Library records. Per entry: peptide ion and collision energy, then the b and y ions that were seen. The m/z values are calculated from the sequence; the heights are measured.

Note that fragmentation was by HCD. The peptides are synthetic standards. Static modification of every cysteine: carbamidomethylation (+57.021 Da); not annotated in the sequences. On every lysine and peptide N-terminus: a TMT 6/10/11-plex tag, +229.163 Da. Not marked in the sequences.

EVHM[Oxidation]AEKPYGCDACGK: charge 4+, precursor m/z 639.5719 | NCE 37
297.168, 0.188 (y3++)
298.174, 0.522 (b3++)
359.213, 0.232 (b1+)
371.691, 0.377 (b4++)
376.276, 0.261 (y1+)
407.210, 0.116 (b5++)
433.297, 1.000 (y2+)
433.909, 0.217 (b7+++)
458.281, 0.493 (b2+)
470.215, 0.043 (y6++)
471.731, 0.116 (b6++)
593.328, 0.855 (y3+)
595.340, 0.420 (b3+)
631.308, 0.261 (b12+++)
650.360, 0.435 (b7++)
664.365, 0.348 (y4+)
779.392, 0.232 (y5+)
780.418, 0.130 (b9++)
807.413, 0.145 (y10++)
871.934, 0.159 (y11++)
907.453, 0.203 (y12++)
946.458, 0.101 (b12++)
981.976, 0.058 (b13++)
996.444, 0.101 (y7+)
1256.560, 0.159 (y9+)

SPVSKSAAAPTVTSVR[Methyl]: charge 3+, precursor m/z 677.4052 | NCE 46
189.135, 1.000 (y1+)
288.203, 0.110 (y2+)
317.202, 0.740 (b1+)
375.235, 0.080 (y3+)
414.255, 0.050 (b2+)
458.267, 0.020 (y9++)
476.283, 0.080 (y4+)
479.310, 0.100 (b5++)
513.323, 0.190 (b3+)
522.826, 0.160 (b6++)
558.345, 0.370 (b7++)
575.351, 0.080 (y5+)
593.863, 0.530 (b8++)
600.355, 0.110 (b4+)
629.382, 0.460 (b9++)
676.399, 0.060 (y6+)
677.908, 0.020 (b10++)
715.930, 0.020 (y12++)
728.432, 0.160 (b11++)
759.446, 0.050 (y13++)
773.452, 0.250 (y7+)
777.966, 0.010 (b12++)
844.489, 0.110 (y8+)
857.507, 0.070 (y15++)
915.526, 0.110 (y9+)
986.563, 0.080 (y10+)
1044.645, 0.020 (b6+)
1073.595, 0.140 (y11+)
1115.682, 0.020 (b7+)
1186.720, 0.020 (b8+)
1257.757, 0.020 (b9+)

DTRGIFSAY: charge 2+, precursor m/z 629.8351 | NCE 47
182.081, 1.000 (y1+)
253.118, 0.256 (y2+)
330.187, 0.302 (b4++)
340.150, 0.023 (y3+)
345.197, 0.884 (b1+)
386.729, 0.116 (b5++)
460.264, 0.093 (b6++)
487.219, 0.070 (y4+)
503.780, 0.093 (b7++)
539.298, 0.023 (b8++)
602.346, 0.070 (b3+)
659.367, 0.070 (b4+)
772.451, 0.047 (b5+)
813.425, 0.047 (y7+)
914.473, 0.512 (y8+)

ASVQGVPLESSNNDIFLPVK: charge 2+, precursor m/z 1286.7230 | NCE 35
301.207, 0.080 (b1+)
376.276, 0.310 (y1+)
388.239, 0.130 (b2+)
475.344, 0.030 (y2+)
487.308, 0.160 (b3+)
572.397, 1.000 (y3+)
615.366, 0.210 (b4+)
672.388, 0.510 (b5+)
685.481, 0.210 (y4+)
771.456, 0.810 (b6+)
832.549, 0.140 (y5+)
868.509, 0.020 (b7+)
945.633, 0.110 (y6+)
981.593, 0.070 (b8+)
1060.660, 0.030 (y7+)
1110.636, 0.100 (b9+)
1174.703, 0.020 (y8+)
1197.668, 0.030 (b10+)
1284.700, 0.020 (b11+)
1288.746, 0.020 (y9+)
1375.778, 0.020 (y10+)
1398.743, 0.020 (b12+)
1462.810, 0.040 (y11+)
1512.786, 0.020 (b13+)
1591.853, 0.020 (y12+)
1627.812, 0.080 (b14+)
1740.897, 0.030 (b15+)
1801.990, 0.120 (y14+)
1887.965, 0.040 (b16+)
1958.080, 0.010 (y16+)

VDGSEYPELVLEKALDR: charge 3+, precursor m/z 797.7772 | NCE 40
175.119, 0.790 (y1+)
290.146, 0.070 (y2+)
329.239, 0.240 (b1+)
403.230, 0.050 (y3+)
416.266, 0.140 (y5++)
444.266, 0.490 (b2+)
474.267, 0.120 (y4+)
480.787, 0.030 (y6++)
501.287, 0.110 (b3+)
537.329, 0.080 (y7++)
586.864, 0.070 (y8++)
588.319, 0.230 (b4+)
643.406, 0.160 (y9++)
707.927, 0.010 (y10++)
717.362, 1.000 (b5+)
756.453, 0.270 (y11++)
831.525, 0.130 (y5+)
837.985, 0.110 (y12++)
880.425, 0.790 (b6+)
902.506, 0.020 (y13++)
946.022, 0.030 (y14++)
959.532, 0.050 (b13++)
960.568, 0.160 (y6+)
974.533, 0.100 (y15++)
977.478, 0.030 (b7+)
995.051, 0.020 (b14++)
1032.047, 0.070 (y16++)
1051.593, 0.010 (b15++)
1073.652, 0.270 (y7+)
1106.520, 0.370 (b8+)
1109.106, 0.150 (b16++)
1172.720, 0.180 (y8+)
1219.604, 0.110 (b9+)
1285.804, 0.090 (y9+)
1318.673, 0.060 (b10+)
1414.847, 0.050 (y10+)
1431.757, 0.020 (b11+)
1511.899, 0.280 (y11+)
1560.799, 0.020 (b12+)
1674.963, 0.030 (y12+)

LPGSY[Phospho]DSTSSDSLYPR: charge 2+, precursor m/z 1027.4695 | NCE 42
175.119, 0.320 (y1+)
272.172, 0.640 (y2+)
343.254, 0.990 (b1+)
435.235, 0.190 (y3+)
440.307, 0.050 (b2+)
497.328, 0.060 (b3+)
548.319, 0.140 (y4+)
584.361, 0.060 (b4+)
635.351, 1.000 (y5+)
750.378, 0.060 (y6+)
827.390, 0.020 (b5+)
837.410, 0.060 (y7+)
924.442, 0.100 (y8+)
942.417, 0.080 (b6+)
1025.490, 0.060 (y9+)
1112.522, 0.210 (y10+)
1227.549, 0.030 (y11+)
1711.685, 0.030 (y15+)

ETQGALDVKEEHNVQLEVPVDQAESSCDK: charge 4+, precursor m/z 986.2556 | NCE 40
359.213, 0.090 (b1+)
376.276, 0.890 (y1+)
460.260, 0.070 (b2+)
491.303, 0.230 (y2+)
588.319, 0.080 (b3+)
599.325, 0.260 (b12+++)
637.339, 1.000 (b13+++)
645.341, 0.110 (b4+)
651.333, 0.230 (y3+)
670.362, 0.450 (b14+++)
700.911, 0.220 (b9++)
713.048, 0.380 (b15+++)
716.378, 0.280 (b5+)
738.365, 0.270 (y4+)
750.743, 0.070 (b16+++)
765.432, 0.230 (b10++)
793.757, 0.080 (b17+++)
825.397, 0.500 (y5+)
829.462, 0.210 (b6+)
829.954, 0.720 (b11++)
898.483, 0.330 (b12++)
944.489, 0.390 (b7+)
954.440, 0.380 (y6+)
955.505, 0.570 (b13++)
1005.039, 0.190 (b14++)
1025.477, 0.230 (y7+)
1069.068, 0.330 (b15++)
1125.610, 0.080 (b16++)
1153.536, 0.130 (y8+)
1190.131, 0.230 (b17++)
1239.666, 0.080 (b18++)
1268.563, 0.170 (y9+)
1464.684, 0.200 (y11+)

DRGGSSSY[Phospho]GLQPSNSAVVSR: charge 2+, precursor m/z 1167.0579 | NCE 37
175.119, 0.660 (y1+)
262.151, 0.330 (y2+)
345.197, 0.450 (b1+)
361.219, 0.350 (y3+)
460.288, 0.170 (y4+)
501.298, 0.440 (b2+)
531.325, 0.220 (y5+)
558.320, 0.060 (b3+)
615.341, 0.130 (b4+)
618.357, 0.190 (y6+)
645.290, 0.070 (b10++)
702.373, 0.130 (b5+)
709.319, 0.280 (b11++)
732.400, 0.160 (y7+)
789.405, 0.070 (b6+)
819.432, 0.090 (y8+)
901.899, 0.140 (b15++)
916.485, 1.000 (y9+)
937.418, 0.090 (b16++)
986.952, 0.180 (b17++)
994.963, 0.830 (y19++)
1044.543, 0.230 (y10+)
1157.627, 0.090 (y11+)
1214.649, 0.190 (y12+)
1289.573, 0.130 (b10+)
1417.631, 0.430 (b11+)
1631.742, 0.070 (y15+)
1775.796, 0.060 (y17+)
1832.818, 0.080 (y18+)

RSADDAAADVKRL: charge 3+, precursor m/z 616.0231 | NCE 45
288.203, 0.070 (y2+)
330.187, 0.290 (b4++)
372.768, 0.810 (y4++)
386.271, 0.370 (b1+)
387.701, 1.000 (b5++)
423.219, 0.200 (b6++)
430.282, 0.060 (y5++)
458.738, 0.150 (b7++)
465.800, 0.070 (y6++)
494.256, 0.060 (b8++)
501.319, 0.050 (y7++)
536.837, 0.330 (y8++)
544.340, 0.080 (b3+)
551.770, 0.350 (b9++)
594.351, 0.120 (y9++)
659.367, 0.540 (b4+)
730.899, 0.110 (y12++)
744.529, 0.110 (y4+)
774.394, 0.590 (b5+)
987.506, 0.070 (b8+)
1102.533, 0.350 (b9+)

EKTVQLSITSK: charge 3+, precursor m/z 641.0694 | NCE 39
358.739, 0.056 (b2++)
359.213, 0.056 (b1+)
376.276, 0.167 (y1+)
409.263, 0.256 (b3++)
458.797, 0.389 (b4++)
463.308, 0.289 (y2+)
522.826, 1.000 (b5++)
564.355, 0.567 (y3+)
579.368, 0.355 (b6++)
622.884, 0.467 (b7++)
677.440, 0.178 (y4+)
679.426, 0.067 (b8++)
716.471, 0.022 (b2+)
729.950, 0.033 (b9++)
764.472, 0.311 (y5+)
773.466, 0.011 (b10++)
781.998, 0.033 (y10++)
817.518, 0.033 (b3+)
877.556, 0.111 (y6+)
916.587, 0.044 (b4+)
1005.614, 0.056 (y7+)
1044.645, 0.044 (b5+)
1104.683, 0.011 (y8+)
1157.729, 0.022 (b6+)
1244.761, 0.022 (b7+)

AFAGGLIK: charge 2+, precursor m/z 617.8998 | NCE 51
301.207, 0.690 (b1+)
376.276, 1.000 (y1+)
448.276, 0.340 (b2+)
489.360, 0.220 (y2+)
519.313, 0.120 (b3+)
576.334, 0.150 (b4+)
602.444, 0.040 (y3+)
633.356, 0.370 (b5+)
716.487, 0.060 (y5+)
746.440, 0.180 (b6+)
787.524, 0.040 (y6+)

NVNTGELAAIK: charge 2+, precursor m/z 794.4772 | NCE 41
344.213, 1.000 (b1+)
376.276, 0.660 (y1+)
443.282, 0.320 (b2+)
489.360, 0.270 (y2+)
557.324, 0.320 (b3+)
560.397, 0.270 (y3+)
631.434, 0.180 (y4+)
658.372, 0.120 (b4+)
715.394, 0.140 (b5+)
744.518, 0.100 (y5+)
844.436, 0.500 (b6+)
873.561, 0.020 (y6+)
930.582, 0.080 (y7+)
957.520, 0.210 (b7+)
1028.557, 0.200 (b8+)
1031.630, 0.040 (y8+)
1099.594, 0.120 (b9+)
1145.673, 0.030 (y9+)
1212.679, 0.020 (b10+)
1244.741, 0.010 (y10+)

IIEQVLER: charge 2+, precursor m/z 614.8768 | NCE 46
175.119, 1.000 (y1+)
304.162, 0.100 (y2+)
343.254, 0.640 (b1+)
417.246, 0.110 (y3+)
456.338, 0.440 (b2+)
516.314, 0.090 (y4+)
585.381, 0.780 (b3+)
644.373, 0.180 (y5+)
713.440, 0.800 (b4+)
773.415, 0.110 (y6+)
812.508, 0.170 (b5+)
886.499, 0.180 (y7+)
925.592, 0.020 (b6+)

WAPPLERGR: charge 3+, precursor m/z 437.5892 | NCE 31
175.119, 0.070 (y1+)
194.624, 0.170 (y3++)
232.140, 0.060 (y2+)
259.146, 0.010 (y4++)
364.214, 0.060 (y6++)
388.242, 0.060 (y3+)
412.741, 0.400 (y7++)
416.250, 0.150 (b1+)
448.259, 0.220 (y8++)
487.287, 1.000 (b2+)
517.284, 0.040 (y4+)
540.314, 0.030 (b7++)
584.339, 0.030 (b3+)
630.368, 0.040 (y5+)
727.421, 0.100 (y6+)
794.476, 0.020 (b5+)
824.474, 0.100 (y7+)
895.511, 0.050 (y8+)
923.519, 0.030 (b6+)